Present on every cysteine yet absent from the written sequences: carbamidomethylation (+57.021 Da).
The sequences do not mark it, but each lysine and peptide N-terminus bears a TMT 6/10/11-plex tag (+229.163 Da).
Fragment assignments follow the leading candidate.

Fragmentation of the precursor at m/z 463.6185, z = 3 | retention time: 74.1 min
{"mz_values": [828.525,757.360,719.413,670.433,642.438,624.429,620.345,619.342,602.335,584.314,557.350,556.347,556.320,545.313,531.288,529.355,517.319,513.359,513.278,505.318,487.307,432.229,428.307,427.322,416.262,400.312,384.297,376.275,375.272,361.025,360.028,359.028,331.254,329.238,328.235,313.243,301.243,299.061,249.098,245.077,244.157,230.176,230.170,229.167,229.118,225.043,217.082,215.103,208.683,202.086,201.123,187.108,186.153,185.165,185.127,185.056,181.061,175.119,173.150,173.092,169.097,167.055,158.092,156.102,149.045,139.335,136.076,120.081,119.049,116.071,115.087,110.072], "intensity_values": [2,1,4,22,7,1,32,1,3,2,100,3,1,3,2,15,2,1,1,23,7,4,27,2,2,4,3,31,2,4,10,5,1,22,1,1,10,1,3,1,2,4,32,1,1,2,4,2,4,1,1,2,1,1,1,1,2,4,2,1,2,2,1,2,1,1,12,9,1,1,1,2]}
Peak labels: 187.108 int(VD-CO), 201.123 int(VE-CO), 215.103 int(VD), 217.082 int(DE-CO), 229.118 int(VE), 230.170 cleaved tag, 244.157 y2-H2O 2+, 245.077 int(DE), 301.243 a1, 329.238 b1, 376.275 y1, 400.312 a2, 428.307 b2, 487.307 y2-H2O, 505.318 y2, 529.355 a3, 557.350 b3, 602.335 y3-H2O, 620.345 y3, 642.438 a4, 670.433 b4, 719.413 y4
Ranked matches:
1) VVEIVDEK [99%]
PTMs: only the fixed ones
Theoretical neutral mass: 1387.8328 Da
Precursor mass error: +0.6 ppm
Matched intensity: 75%
Bonds covered: 7 of 7
Species: Homo sapiens
Order not fixed by the main ion series: none

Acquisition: Source species: Homo sapiens. Experimental condition: run type: fraction series; material: cells; fraction: 2. Protease used: trypsin. MS instrument: Q Exactive HF | fragmentation: HCD.